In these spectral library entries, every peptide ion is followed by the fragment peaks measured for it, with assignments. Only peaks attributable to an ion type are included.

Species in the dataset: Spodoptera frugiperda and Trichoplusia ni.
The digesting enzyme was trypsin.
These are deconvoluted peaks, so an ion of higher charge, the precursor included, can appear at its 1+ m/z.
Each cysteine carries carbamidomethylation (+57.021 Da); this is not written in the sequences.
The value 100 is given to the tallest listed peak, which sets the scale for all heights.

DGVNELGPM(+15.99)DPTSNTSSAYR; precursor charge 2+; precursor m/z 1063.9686
(175.119,10) = y1;(216.098,6) = int(NT);(226.082,6) = int(NE-H2O)
(244.093,19) = int(NE);(244.129,4) = a3;(272.124,8) = b3
(338.182,5) = y2;(339.165,4) = int(NEL-H2O);(357.176,9) = int(NEL)
(360.122,10) = int(PM(+15.99)D);(386.167,5) = b4;(409.221,4) = y3
(417.144,10) = int(GPM(+15.99)D);(496.251,6) = y4;(498.183,5) = b5-NH3
(515.210,16) = b5;(583.279,13) = y5;(684.332,8) = y6
(798.373,7) = y7;(885.406,11) = y8;(986.453,4) = y9
(1083.507,100) = y10;(1198.533,15) = y11;(1378.622,23) = y13-CH4SO
(1435.645,44) = y14-CH4SO;(1442.623,23) = y13;(1499.641,27) = y14
(1548.730,6) = y15-CH4SO;(1612.733,4) = y15
Probability: 0.99

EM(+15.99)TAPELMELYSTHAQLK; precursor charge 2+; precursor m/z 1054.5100
(110.071,10) = immonium H;(129.102,12) = y1-H2O;(136.076,12) = immonium Y
(147.113,15) = y1;(199.108,11) = int(PE-CO);(213.087,11) = b2-CH4SO
(227.102,41) = int(PE);(259.074,47) = b2-H2O;(277.085,36) = b2
(340.186,35) = int(PEL);(360.121,89) = b3-H2O;(378.133,31) = b3
(431.160,29) = b4-H2O;(449.170,11) = b4;(459.292,16) = y4
(596.351,22) = y5;(600.269,12) = int(PELME);(697.399,15) = y6
(713.354,11) = int(PELMEL);(784.434,28) = y7;(947.492,30) = y8
(1060.574,21) = y9;(1189.620,26) = y10;(1320.662,35) = y11
(1659.839,100) = y14
Probability: 0.99

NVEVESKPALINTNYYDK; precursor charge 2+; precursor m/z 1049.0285
(129.102,49) = y1-H2O;(130.086,7) = y1-NH3;(136.076,11) = immonium Y
(141.102,6) = int(PA-CO);(147.113,14) = y1;(169.097,12) = int(PA)
(186.124,68) = a2;(197.092,7) = b2-NH3;(198.123,7) = int(SK-H2O)
(201.123,10) = int(VE-CO);(211.108,9) = int(VE-H2O);(214.119,94) = b2
(216.099,7) = int(NT);(216.134,25) = int(SK);(229.118,16) = int(VE)
(262.140,18) = y2;(282.181,12) = int(PAL);(326.134,11) = b3-NH3
(340.150,6) = int(EVE-H2O);(343.162,96) = b3;(358.160,8) = int(EVE)
(395.268,6) = int(PALI);(425.202,25) = y3;(442.229,28) = b4
(571.271,9) = b5;(588.265,12) = y4;(702.309,10) = y5
(803.355,13) = y6;(917.397,23) = y7;(1030.484,19) = y8
(1143.565,8) = y9;(1214.596,6) = y10;(1294.639,13) = y11-NH3
(1311.658,100) = y11;(1439.751,13) = y12;(1526.785,17) = y13
(1655.830,6) = y14
Probability: 0.99